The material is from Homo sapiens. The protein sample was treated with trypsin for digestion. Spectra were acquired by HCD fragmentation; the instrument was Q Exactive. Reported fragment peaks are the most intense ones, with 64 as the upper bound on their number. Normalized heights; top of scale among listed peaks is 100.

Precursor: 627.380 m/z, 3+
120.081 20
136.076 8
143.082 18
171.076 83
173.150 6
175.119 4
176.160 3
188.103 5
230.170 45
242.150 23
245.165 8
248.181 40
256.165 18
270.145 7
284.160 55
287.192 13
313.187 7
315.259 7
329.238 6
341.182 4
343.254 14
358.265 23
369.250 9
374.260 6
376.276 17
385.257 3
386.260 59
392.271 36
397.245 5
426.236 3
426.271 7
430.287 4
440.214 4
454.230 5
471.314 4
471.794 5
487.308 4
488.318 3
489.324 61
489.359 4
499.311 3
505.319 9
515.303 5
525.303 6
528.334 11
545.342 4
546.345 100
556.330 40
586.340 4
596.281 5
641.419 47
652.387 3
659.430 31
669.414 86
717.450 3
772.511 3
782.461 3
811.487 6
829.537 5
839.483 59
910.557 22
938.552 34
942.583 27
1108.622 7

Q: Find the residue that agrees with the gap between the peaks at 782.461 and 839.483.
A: The spacing comes out at 57.022. That corresponds to glycine (G), residue mass 57.021.

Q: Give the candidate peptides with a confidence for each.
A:
1. (tmt)-GVP(ox)GLP(ox)GVP(ox)GLLGP(ox)K(tmt), 90%

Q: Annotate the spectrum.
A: {"int. P(ox)G-CO": 143.082, "int. P(ox)G": 171.076, "whole tag": 230.170, "y2++": 245.165, "int. VP(ox)G": 270.145, "int. P(ox)GL": 284.160, "b1": 287.192, "int. GLP(ox)G": 341.182, "a2": 358.265, "y1": 376.276, "b2": 386.260, "int. P(ox)GLL": 397.245, "int. P(ox)GVP(ox)G": 440.214, "int. P(ox)GLP(ox)G": 454.230, "a3": 471.314, "y7++": 471.794, "y2": 489.324, "b3": 499.311, "y3-H2O": 528.334, "y3": 546.345, "b4": 556.330, "y4-H2O": 641.419, "y4": 659.430, "b5": 669.414, "y5": 772.511, "b6": 782.461, "a7": 811.487, "y6": 829.537, "b7": 839.483, "a8": 910.557, "b8": 938.552, "y7": 942.583, "b10": 1108.622}

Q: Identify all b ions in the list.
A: b1, b2, b3, b4, b5, b6, b7, b8 and b10.

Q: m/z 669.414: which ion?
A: You are looking at b5 at m/z 669.414, which corresponds to the first 5 residues (GVPGL), charge 1+.

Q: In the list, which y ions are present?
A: y1, y2, y3, y4, y5, y6 and y7.

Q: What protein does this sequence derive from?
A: Collagen alpha-1(VIII) chain (COL8A1, P27658), residues 468 to 482.